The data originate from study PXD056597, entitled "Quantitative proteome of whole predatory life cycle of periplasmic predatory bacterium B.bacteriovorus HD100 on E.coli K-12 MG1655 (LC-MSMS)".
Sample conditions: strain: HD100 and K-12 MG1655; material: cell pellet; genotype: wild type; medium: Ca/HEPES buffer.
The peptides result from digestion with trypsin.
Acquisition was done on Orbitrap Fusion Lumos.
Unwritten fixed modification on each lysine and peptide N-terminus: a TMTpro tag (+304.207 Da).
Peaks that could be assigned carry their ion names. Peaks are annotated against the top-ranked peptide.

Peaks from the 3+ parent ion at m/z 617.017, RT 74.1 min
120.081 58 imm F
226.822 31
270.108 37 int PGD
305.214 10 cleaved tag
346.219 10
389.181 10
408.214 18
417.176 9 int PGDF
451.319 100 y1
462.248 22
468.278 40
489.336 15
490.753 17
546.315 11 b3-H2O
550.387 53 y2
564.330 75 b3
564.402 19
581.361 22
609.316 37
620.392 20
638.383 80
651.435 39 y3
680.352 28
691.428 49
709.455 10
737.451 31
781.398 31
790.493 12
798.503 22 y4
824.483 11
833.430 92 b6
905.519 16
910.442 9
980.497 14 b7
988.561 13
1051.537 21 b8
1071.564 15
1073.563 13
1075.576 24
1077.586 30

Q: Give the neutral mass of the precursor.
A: By the relation M = (m/z − 1.00728) × 3, M is 1848.029 Da.

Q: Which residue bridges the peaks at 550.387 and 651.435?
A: A gap of 101.048 fits threonine (T), residue mass 101.048.

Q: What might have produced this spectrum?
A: TGTPGDFAFTVK [very strong, 99%]
Probable co-eluting peptide: YIGVSNETAFGVMR, charge 3, m/z 616.66; its peaks: y4 462.248, b2 581.361, y5 609.316, b3 638.383, y6 680.352, b4 737.451, y7 781.398, b5 824.483, y8 910.442